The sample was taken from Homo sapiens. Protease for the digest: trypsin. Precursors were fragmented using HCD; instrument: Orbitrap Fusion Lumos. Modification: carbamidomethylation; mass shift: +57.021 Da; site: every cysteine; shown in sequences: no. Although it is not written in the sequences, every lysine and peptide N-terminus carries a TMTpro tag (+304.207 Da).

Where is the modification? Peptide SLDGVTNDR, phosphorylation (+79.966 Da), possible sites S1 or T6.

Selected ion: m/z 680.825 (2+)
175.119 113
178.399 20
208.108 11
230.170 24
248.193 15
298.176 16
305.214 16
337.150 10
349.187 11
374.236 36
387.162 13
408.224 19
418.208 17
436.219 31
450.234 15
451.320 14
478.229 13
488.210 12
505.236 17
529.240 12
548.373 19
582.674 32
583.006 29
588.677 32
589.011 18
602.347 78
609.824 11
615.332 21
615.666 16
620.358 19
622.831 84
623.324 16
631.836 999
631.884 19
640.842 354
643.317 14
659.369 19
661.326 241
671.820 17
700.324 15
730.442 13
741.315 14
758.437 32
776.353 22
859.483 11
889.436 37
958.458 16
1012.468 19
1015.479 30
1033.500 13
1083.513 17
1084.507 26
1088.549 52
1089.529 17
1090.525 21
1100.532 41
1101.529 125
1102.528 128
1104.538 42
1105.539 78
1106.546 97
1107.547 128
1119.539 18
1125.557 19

S1 accounts for y(6) at 661.326, y(7) at 776.353 and y(8) at 889.436, which T6 cannot do. Site = S1; peptide = S(ph)LDGVTNDR.

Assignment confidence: secure
Peak identities: p-H3PO4²⁺ (631.836) | y(6) (661.326) | y(1) (175.119) | b(3)-H3PO4 (602.347) | b(8)-H3PO4 (1088.549) | y(8) (889.436) | b(5)-H3PO4 (758.437) | y(8)-H2O²⁺ (436.219) | y(7) (776.353) | b(4)-H3PO4 (659.369) | p-H2O²⁺ (671.820) | y(4) (505.236) | intact tag (305.214) | b(3) (700.324) | y(6)-H2O (643.317) | y(3)-NH3 (387.162) | y(4)-NH3 (488.210) | b(6)-H3PO4 (859.483)